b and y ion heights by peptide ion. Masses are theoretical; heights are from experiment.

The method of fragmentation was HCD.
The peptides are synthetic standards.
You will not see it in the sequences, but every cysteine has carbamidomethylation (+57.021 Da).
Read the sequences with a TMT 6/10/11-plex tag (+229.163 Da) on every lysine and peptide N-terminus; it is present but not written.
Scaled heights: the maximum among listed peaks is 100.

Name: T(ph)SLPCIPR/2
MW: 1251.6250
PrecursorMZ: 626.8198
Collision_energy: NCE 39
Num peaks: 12
175.119 26 y1
272.172 56 y2
321.673 14 y5(2+)
385.256 10 y3
411.184 16 b1
498.216 7 b2
545.286 6 y4
611.300 35 b3
642.339 100 y5
755.423 18 y6
842.455 55 y7
868.384 13 b5

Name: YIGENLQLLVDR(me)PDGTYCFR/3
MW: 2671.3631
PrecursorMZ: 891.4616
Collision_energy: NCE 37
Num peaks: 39
175.119 35 y1
322.187 9 y2
393.234 62 b1
482.218 3 y3
506.318 30 b2
508.219 7 y8(2+)
563.339 13 b3
593.277 88 y9(2+)
645.281 5 y4
650.791 3 y10(2+)
692.382 25 b4
700.325 3 y11(2+)
746.329 3 y5
756.867 2 y12(2+)
803.350 100 y6
806.425 61 b5
813.409 3 y13(2+)
829.477 4 b12(2+)
877.438 7 y14(2+)
918.377 5 y7
919.509 23 b6
933.980 5 y15(2+)
935.517 48 b14(2+)
964.028 2 b15(2+)
991.002 8 y16(2+)
1014.552 6 b16(2+)
1015.430 44 y8
1047.567 27 b7
1055.523 3 y17(2+)
1084.034 18 y18(2+)
1096.083 5 b17(2+)
1140.576 19 y19(2+)
1160.651 14 b8
1176.099 5 b18(2+)
1185.547 5 y9
1249.633 10 b19(2+)
1273.735 6 b9
1372.804 2 b10
1487.831 11 b11

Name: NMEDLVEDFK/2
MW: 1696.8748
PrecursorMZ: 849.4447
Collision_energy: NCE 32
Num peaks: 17
344.213 29 b1
376.276 33 y1
475.254 16 b2
523.344 100 y2
604.296 20 b3
638.371 22 y3
719.323 80 b4
767.414 27 y4
832.407 32 b5
866.482 19 y5
931.476 28 b6
979.566 38 y6
1060.518 17 b7
1094.593 14 y7
1175.545 56 b8
1223.636 10 y8
1322.614 7 b9

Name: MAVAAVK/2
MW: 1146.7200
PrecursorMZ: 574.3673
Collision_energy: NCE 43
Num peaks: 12
361.211 71 b1
376.276 100 y1
432.248 88 b2
475.344 32 y2
531.316 57 b3
546.381 34 y3
602.353 73 b4
617.418 50 y4
673.390 51 b5
716.487 16 y5
772.459 16 b6
787.524 18 y6

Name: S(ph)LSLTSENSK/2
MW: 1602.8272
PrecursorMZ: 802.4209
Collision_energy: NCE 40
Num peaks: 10
376.276 100 y1
397.169 51 b1
463.308 74 y2
577.351 60 y3
706.393 22 y4
793.425 56 y5
894.473 51 y6
1007.557 12 y7
1094.589 18 y8
1207.673 8 y9